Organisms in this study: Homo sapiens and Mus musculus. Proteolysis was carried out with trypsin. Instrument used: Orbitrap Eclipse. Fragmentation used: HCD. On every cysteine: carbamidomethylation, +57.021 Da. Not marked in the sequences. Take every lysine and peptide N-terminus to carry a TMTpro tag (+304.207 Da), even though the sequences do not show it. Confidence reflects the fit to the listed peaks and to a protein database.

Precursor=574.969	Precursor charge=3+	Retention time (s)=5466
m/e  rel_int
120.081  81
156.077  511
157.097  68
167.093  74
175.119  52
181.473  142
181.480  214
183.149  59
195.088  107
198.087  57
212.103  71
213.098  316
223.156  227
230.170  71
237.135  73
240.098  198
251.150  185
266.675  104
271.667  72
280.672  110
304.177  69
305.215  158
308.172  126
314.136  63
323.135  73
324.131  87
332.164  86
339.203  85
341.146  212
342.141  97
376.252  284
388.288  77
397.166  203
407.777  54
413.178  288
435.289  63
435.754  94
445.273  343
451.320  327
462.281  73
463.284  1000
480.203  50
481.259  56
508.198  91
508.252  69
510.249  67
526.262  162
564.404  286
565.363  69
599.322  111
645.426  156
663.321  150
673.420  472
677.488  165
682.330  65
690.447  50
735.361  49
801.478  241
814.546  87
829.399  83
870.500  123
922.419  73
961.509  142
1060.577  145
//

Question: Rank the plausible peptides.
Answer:
1. ASPLQCVHIAEGH - secure, 99%

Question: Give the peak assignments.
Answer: 156.077 y1 +H, 213.098 y2 +G, 342.141 y3 +E, 413.178 y4 +A, 526.262 y5 +I, 663.321 y6 +H, 332.164 y6(2+), 922.419 y8 +CV, 376.252 b1 +A, 463.284 b2 +S, 673.420 b4 +PL, 801.478 b5 +Q, 961.509 b6 +C, 1060.577 b7 +V, 599.322 b8(2+) +H, 195.088 y2-H2O, 324.131 y3-H2O, 198.087 y4-H2O(2+), 508.252 y5-H2O, 445.273 b2-H2O, 435.289 a2, 645.426 a4, 223.156 int HI-CO, 237.135 int VH, 251.150 int HI, 339.203 int PLQ, 397.166 int CVH, 510.249 int CVHI, 735.361 int PLQCVH, 305.215 cleaved tag

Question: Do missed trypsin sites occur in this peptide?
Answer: No missed sites.